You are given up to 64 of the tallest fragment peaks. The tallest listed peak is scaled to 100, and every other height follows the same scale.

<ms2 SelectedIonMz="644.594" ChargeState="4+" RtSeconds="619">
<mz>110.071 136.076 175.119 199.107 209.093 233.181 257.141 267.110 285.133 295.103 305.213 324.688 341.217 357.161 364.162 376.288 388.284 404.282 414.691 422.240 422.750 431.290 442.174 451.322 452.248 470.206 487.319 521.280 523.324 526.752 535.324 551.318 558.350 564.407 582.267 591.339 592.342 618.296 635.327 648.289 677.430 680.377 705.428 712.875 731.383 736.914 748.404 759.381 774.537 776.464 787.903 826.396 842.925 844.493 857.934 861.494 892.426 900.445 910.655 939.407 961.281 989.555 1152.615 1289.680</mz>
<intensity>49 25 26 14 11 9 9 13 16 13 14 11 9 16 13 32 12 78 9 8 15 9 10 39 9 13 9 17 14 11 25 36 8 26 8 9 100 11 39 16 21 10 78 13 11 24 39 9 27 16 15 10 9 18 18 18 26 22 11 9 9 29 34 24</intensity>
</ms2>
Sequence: (+304.21)-VMGLAPEHFHYQILNQAFR - very strong
Elemental formula: C113[13C]7H180N30[15N]2O29S
Calculated monoisotopic mass: 2574.3490 Da
Matched intensity: 62%
Bond coverage: 13 of 18
Peptide ends: one end was not made by the enzyme
Residues whose order the peaks leave open: P6-F9, Q16-F18
Annotation:
b(3) 592.34
b(4) 705.43
b(1) 404.28
imm H 110.07
y(6) 748.40
y(5) 635.33
y(9) 1152.62
a(1) 376.29
y(8) 989.56
y(1) 175.12
imm Y 136.08
b(2) 535.32
y(10) 1289.68
y(14)^2+ 900.45
a(4) 677.43
b(12)^2+ 857.93
y(7) 861.49
y(4) 521.28
b(5) 776.46
int. HF 285.13
int. PEHFH 648.29
whole tag 305.21
int. PEH 364.16
int. EH 267.11
y(6)-NH3 731.38
y(5)-NH3 618.30
int. ILN 341.22
y(13)-H2O^2+ 842.93
int. HF-CO 257.14

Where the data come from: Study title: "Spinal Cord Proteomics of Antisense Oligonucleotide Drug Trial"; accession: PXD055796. The sample was obtained from Homo sapiens. Sample conditions: run type: fraction series; material: spinal cord tissue; extract: high-pH reversed-phase peptide fraction; fraction: 28. Protein cleavage by trypsin. Data were collected with HCD fragmentation on Orbitrap Astral.